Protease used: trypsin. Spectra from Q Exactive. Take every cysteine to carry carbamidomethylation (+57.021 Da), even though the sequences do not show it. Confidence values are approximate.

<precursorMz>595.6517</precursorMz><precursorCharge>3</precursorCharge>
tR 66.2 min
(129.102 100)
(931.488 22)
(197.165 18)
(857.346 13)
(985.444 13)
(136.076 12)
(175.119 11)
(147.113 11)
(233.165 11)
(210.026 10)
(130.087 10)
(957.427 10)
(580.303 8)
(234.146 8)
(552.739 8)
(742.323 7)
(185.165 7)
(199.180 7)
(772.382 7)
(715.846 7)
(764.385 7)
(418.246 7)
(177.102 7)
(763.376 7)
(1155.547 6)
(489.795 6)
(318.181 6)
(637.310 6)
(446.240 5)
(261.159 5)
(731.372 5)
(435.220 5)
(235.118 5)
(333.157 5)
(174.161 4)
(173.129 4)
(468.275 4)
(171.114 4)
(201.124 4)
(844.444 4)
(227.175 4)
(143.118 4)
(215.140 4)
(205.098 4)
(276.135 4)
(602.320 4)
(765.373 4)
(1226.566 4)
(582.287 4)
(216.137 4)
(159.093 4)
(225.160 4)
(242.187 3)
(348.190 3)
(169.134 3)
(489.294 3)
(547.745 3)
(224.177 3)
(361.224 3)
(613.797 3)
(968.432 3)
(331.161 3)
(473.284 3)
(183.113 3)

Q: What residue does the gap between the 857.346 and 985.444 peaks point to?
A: Here the gap is 128.098, a match for lysine (K) with its residue mass of 128.095.

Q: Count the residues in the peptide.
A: Peptide length = 16 residues.

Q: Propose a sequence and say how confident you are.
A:
1) KILGFAGIKDCFSNSK, probability 99%

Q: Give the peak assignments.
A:
147.113	y1+ +K
234.146	y2+ +S
348.190	y3+ +N
435.220	y4+ +S
582.287	y5+ +F
742.323	y6+ +C
857.346	y7+ +D
985.444	y8+ +K
1155.547	y10+ +GI
1226.566	y11+ +A
613.797	y11++
715.846	y13++ +GF
772.382	y14++ +L
242.187	b2+ +KI
129.102	y1-H2O+
130.087	y1-NH3+
216.137	y2-H2O+
331.161	y3-NH3+
968.432	y8-NH3+
763.376	y14-H2O++
224.177	b2-H2O+
225.160	b2-NH3+
169.134	b3-H2O++
276.135	internal GFA
318.181	internal LGF
333.157	internal GFAG

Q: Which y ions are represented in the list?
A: y1, y2, y3, y4, y5, y6, y7, y8, y10, y11, y13 and y14.

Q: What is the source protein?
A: Small ribosomal subunit protein uS5 (BN1205_106930, B9PZF2), residues 194 to 209.